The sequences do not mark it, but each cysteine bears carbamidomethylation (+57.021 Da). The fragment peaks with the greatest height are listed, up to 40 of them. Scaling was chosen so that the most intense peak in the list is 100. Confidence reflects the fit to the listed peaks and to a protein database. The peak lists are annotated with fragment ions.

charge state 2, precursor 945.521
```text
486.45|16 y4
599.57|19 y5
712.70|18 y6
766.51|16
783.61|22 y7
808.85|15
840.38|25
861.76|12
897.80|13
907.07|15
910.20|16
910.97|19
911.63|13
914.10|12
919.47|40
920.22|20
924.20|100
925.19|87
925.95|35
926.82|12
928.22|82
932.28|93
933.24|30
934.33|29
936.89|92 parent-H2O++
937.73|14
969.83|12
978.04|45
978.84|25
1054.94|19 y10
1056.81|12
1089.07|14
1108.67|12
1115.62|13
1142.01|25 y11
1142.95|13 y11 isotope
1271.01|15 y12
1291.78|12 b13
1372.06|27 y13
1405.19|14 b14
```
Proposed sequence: QGYGLTESTGLALLTLPR (confidence 0.99)
Modifications: none
Chemical formula: C84H140N22O27
Backbone bonds with an ion: 8 of 17
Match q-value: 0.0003
From protein: 4-coumarate--CoA ligase (SELMODRAFT_446445, D8SRG0)
Residues: 340-357
Species: Selaginella moellendorffii
Neutral mass: 1889.027 Da
Residues whose order the peaks leave open: Q1-L5, T9-L11, T15-R18

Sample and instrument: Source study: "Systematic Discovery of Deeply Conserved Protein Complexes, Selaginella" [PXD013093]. Taxonomy: Selaginella moellendorffii. Recorded for this sample: run type: fraction series; material: green tissue; extract: native protein extract, size exclusion chromatography; fraction: SEC fraction 30. Proteolytic enzyme: trypsin. What were the spectra measured on? Orbitrap Fusion Lumos. Fragment tolerance: 0.5 m/z.